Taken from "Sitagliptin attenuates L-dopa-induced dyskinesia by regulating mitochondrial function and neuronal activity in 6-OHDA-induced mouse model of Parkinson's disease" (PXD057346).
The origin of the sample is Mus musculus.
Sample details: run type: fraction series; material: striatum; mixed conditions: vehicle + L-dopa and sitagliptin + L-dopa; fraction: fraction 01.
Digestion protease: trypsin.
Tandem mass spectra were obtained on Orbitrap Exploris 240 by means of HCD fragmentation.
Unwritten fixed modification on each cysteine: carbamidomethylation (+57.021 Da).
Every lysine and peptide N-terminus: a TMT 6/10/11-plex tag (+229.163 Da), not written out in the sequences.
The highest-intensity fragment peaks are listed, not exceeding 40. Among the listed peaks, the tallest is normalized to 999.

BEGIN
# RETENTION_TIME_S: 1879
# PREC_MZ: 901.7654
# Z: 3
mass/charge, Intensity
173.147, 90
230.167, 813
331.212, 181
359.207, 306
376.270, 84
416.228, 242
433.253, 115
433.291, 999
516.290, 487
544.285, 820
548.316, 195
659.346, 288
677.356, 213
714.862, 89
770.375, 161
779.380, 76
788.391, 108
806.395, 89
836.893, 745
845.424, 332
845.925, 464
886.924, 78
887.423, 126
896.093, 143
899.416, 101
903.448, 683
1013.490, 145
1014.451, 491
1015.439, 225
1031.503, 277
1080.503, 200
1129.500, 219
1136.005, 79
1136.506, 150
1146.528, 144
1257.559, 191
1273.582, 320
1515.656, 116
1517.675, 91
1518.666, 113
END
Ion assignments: 376.270 is y1 +K, 433.291 is y2 +G, 548.316 is y3 +D, 677.356 is y4 +E, 806.395 is y5 +E, 903.448 is y6 +P, 1031.503 is y7 +Q, 1146.528 is y8 +D, 845.424 is y11^2 +GKE, 1080.503 is y15^2, 359.207 is b1 +E, 416.228 is b2 +G, 544.285 is b3 +Q, 770.375 is b5 +PE, 899.416 is b6 +E, 1014.451 is b7 +D, 714.862 is b9^2 +GK, 779.380 is b10^2 +E, 836.893 is b11^2 +D, 1136.005 is b16^2, 659.346 is y4-18, 788.391 is y5-18, 1013.490 is y7-18, 1129.500 is y8-17, 1257.559 is y9-18, 331.212 is a1, 516.290 is a3, 896.093 is precursor-17^3, 230.167 is tag ion, 845.925 is y11^2 M+1, 1136.506 is b16^2 M+1
Candidates:
- EGQPEEDGKEDQPEEDGK (prob. 0.99)
Modified residues: only the fixed ones
Chemical formula: C104[13C]12H182N25[15N]3O45
Calculated mass: 2702.3127 Da
Intensity explained: 88%
Backbone bonds with an ion: 15 of 17
Protein's organism: Mus musculus
Precursor neutral mass: 2702.274 Da
Residues whose order the peaks leave open: P4-E5, G8-K9